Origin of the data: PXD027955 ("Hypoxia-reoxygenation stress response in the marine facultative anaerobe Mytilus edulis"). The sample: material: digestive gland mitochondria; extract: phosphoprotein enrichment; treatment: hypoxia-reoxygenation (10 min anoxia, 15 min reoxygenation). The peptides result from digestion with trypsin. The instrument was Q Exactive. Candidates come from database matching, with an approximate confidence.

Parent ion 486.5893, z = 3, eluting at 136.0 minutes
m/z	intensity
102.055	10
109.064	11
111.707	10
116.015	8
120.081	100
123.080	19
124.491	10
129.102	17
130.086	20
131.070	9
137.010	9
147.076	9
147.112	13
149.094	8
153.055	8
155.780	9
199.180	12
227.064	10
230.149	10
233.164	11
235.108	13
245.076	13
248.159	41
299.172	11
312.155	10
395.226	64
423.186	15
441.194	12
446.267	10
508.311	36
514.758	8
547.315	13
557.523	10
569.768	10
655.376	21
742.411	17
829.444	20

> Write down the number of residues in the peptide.
Residue count: 13.

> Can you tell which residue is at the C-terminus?
It is lysine (K).

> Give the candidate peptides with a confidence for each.
EDITGISSFIFTK
Probability: 0.99

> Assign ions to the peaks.
147.112 (y1) | 248.159 (y2) | 395.226 (y3) | 508.311 (y4) | 655.376 (y5) | 742.411 (y6) | 829.444 (y7) | 245.076 (b2) | 129.102 (y1-18) | 130.086 (y1-17) | 230.149 (y2-18) | 227.064 (b2-18) | 441.194 (b4-18) | 102.055 (a1) | 235.108 (int. SF) | 120.081 (imm F)